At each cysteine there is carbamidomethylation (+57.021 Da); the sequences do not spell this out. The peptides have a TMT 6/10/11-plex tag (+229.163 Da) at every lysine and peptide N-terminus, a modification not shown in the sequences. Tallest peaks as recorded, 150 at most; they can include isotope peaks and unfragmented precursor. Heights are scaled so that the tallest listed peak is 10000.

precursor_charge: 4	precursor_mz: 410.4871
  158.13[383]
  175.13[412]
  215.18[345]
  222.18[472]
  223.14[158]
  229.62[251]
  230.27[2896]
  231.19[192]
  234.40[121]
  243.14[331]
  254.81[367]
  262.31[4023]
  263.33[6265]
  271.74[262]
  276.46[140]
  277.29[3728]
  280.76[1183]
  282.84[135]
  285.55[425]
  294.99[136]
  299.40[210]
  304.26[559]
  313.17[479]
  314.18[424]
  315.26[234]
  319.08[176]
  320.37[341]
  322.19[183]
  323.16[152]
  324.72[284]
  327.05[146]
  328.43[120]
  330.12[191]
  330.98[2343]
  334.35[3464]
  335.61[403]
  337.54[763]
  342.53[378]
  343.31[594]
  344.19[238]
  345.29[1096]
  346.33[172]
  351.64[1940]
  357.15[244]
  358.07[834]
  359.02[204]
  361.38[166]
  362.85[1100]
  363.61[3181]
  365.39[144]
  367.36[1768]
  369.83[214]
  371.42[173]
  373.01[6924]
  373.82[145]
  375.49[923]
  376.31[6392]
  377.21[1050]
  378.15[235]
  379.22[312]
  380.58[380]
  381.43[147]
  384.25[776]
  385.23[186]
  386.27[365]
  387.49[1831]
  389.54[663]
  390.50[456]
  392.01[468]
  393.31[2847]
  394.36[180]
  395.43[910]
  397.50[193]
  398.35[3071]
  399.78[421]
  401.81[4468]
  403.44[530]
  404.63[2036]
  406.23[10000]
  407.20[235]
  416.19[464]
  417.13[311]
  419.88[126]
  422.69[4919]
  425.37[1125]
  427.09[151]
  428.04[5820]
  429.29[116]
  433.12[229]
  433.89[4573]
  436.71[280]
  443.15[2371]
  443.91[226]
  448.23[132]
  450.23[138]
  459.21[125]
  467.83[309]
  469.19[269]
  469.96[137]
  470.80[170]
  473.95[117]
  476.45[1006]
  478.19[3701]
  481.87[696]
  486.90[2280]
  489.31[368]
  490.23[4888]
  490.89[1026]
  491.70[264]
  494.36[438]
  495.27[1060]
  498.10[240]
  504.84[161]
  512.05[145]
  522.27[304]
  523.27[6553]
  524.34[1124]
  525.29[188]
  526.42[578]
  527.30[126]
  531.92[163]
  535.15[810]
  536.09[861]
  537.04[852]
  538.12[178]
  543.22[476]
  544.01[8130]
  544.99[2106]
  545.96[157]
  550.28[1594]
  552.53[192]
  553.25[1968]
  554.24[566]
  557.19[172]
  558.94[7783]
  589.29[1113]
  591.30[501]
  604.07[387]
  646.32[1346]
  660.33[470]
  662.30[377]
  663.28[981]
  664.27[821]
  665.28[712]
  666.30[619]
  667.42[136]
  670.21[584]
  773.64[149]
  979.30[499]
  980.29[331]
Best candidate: WHNQALHFK, almost certain, 99%
Modifications: only the fixed ones
Elemental formula: C72[13C]8H117N19[15N]2O16
Calculated mass: 1637.9196 Da
Mass error: -0.2 ppm
Cleavages seen: 8 of 8
From protein: SH2 domain-containing protein 3C (Sh2d3c, Q9QZS8)
Residues: 253-261
Protein's organism: Mus musculus
Order not shown by the fragments: none
Identified fragments: 376.31 [y_1]; 523.27 [y_2]; 262.31 [y_2++]; 660.33 [y_3]; 330.98 [y_3++]; 387.49 [y_4++]; 422.69 [y_5++]; 486.90 [y_6++]; 544.01 [y_7++]; 416.19 [b_1]; 553.25 [b_2]; 277.29 [b_2++]; 334.35 [b_3++]; 398.35 [b_4++]; 433.89 [b_5++]; 490.23 [b_6++]; 558.94 [b_7++]; 373.01 [b_7+++]; 406.23 [p-H2O++++]; 377.21 [y_1 13C]; 524.34 [y_2 13C]; 554.24 [b_2 13C]

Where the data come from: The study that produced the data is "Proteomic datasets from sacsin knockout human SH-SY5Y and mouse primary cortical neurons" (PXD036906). The sample comes from Mus musculus. The sample was digested using trypsin. Precursors were fragmented using CID. The fragment scans are low resolution (about ±0.5 m/z).